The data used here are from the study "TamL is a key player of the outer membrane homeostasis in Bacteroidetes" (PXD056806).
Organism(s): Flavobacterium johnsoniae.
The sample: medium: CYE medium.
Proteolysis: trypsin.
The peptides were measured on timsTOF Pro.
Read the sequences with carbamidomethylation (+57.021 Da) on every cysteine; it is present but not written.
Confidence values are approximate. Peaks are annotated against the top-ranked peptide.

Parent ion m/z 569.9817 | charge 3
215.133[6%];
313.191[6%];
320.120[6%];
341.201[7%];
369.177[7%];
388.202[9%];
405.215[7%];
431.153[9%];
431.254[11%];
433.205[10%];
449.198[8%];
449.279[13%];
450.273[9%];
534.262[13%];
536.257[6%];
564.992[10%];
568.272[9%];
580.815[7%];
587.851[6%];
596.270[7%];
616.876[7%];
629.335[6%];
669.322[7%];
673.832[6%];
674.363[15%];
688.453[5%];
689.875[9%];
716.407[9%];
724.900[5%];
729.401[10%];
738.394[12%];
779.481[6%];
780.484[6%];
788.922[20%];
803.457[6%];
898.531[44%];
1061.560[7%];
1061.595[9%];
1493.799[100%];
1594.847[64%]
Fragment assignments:
ion	m/z
y4+	431.254
y8+	898.531
y9+ +Y	1061.595
y10++ +L	587.851
y13+ +FDG	1493.799
y14+ +T	1594.847
b5+	534.262
b13++	738.394
y14-H2O++	788.922
b6-H2O+	629.335
b13-H2O++	729.401
internal-FDGL	433.205
Best candidate: ITFDGLYPNKKPTIT
Probability correct: 99%
Mods: none; Elemental formula: C80H126N18O23; Precursor error: -0.6 ppm; Protein match: DUF306 domain-containing protein (Fjoh_4760, A5FAL0); Organism: Flavobacterium johnsoniae; Measured neutral mass: 1706.923 Da; Cleavage: one end was not made by the enzyme; Order not shown by the fragments: F3-G5, P8-K11, P12-T13, I14-T15